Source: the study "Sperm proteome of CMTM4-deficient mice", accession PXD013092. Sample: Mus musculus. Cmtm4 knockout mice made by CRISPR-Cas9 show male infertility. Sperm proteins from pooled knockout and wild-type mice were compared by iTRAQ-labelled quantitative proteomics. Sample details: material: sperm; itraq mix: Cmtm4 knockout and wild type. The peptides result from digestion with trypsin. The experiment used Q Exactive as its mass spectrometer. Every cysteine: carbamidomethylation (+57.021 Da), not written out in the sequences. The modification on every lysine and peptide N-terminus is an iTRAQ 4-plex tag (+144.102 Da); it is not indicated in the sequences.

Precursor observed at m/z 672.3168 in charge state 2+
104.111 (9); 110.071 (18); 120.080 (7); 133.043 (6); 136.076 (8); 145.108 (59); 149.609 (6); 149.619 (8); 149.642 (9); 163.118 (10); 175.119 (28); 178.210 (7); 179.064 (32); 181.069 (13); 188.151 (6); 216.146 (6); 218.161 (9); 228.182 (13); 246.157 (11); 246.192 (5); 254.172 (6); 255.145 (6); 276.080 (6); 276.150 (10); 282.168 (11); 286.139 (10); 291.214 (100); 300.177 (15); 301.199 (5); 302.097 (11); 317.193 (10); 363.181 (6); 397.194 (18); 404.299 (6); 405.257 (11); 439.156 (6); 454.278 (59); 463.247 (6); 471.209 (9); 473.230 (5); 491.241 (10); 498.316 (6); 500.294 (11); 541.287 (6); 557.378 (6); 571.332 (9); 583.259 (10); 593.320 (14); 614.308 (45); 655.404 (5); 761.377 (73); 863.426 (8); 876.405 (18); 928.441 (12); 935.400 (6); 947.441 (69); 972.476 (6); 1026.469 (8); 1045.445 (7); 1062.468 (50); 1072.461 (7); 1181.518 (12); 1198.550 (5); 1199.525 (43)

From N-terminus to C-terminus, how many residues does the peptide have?
Length: 8 residues.

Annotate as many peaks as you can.
291.214 (y1 +K), 454.278 (y2 +Y), 614.308 (y3 +C), 761.377 (y4 +F), 876.405 (y5 +D), 947.441 (y6 +A), 1062.468 (y7 +N[Deamidated]), 282.168 (b1 +H), 397.194 (b2 +N[Deamidated]), 583.259 (b4 +AD), 1045.445 (y7-NH3), 254.172 (a1), 302.097 (int N[Deamidated]AD), 110.071 (Imm-H), 120.080 (Imm-F), 133.043 (Imm-C(cam)), 136.076 (Imm-Y), 145.108 (intact tag)

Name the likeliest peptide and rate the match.
HN[Deamidated]ADFCYK 99%

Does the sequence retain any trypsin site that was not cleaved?
None.

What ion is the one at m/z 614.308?
Ion y3 is the peak at m/z 614.308: the last 3 residues (CYK), charge 1+.

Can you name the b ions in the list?
b1, b2 and b4.